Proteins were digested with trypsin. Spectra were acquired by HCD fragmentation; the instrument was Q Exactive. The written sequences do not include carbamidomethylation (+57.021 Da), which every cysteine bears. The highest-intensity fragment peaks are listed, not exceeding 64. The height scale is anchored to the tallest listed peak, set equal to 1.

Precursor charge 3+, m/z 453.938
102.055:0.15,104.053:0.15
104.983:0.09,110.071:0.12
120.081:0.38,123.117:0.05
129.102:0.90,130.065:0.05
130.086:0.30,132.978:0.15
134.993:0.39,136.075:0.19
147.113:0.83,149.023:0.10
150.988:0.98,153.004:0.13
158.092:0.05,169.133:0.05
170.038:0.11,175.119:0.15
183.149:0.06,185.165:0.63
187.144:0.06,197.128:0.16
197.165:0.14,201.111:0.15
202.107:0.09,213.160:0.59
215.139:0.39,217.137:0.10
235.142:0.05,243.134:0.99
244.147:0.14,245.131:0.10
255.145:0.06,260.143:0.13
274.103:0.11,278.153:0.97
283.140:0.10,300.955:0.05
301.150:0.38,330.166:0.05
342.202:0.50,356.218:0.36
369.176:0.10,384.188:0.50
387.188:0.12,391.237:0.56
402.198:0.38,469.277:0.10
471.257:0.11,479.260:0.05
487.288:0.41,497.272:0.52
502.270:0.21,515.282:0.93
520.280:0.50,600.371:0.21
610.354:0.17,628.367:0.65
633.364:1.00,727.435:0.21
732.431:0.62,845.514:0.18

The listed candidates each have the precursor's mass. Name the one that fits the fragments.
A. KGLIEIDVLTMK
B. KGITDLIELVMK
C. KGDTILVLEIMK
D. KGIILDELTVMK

The answer is KGDTILVLEIMK, option C. b and y ions matched in the spectrum: 2 for A, 6 for B, 12 for C and 2 for D.

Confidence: 99%
Identified fragments: 147.113: y1; 278.153: y2; 391.237: y3; 520.280: y4; 633.364: y5; 732.431: y6; 845.514: y7; 301.150: b3; 402.198: b4; 515.282: b5; 628.367: b6; 727.435: b7; 129.102: y1-H2O; 130.086: y1-NH3; 260.143: y2-H2O; 502.270: y4-H2O; 283.140: b3-H2O; 384.188: b4-H2O; 497.272: b5-H2O; 610.354: b6-H2O; 487.288: a5; 600.371: a6; 185.165: int. LV-CO; 187.144: int. TI-CO; 197.128: int. TI-H2O; 213.160: int. LV; 215.139: int. TI; 217.137: int. IM-CO; 243.134: int. LE; 245.131: int. IM; 274.103: int. GDT; 330.166: int. DTI; 342.202: int. VLE; 356.218: int. LEI; 387.188: int. GDTI; 102.055: E immonium; 104.053: M immonium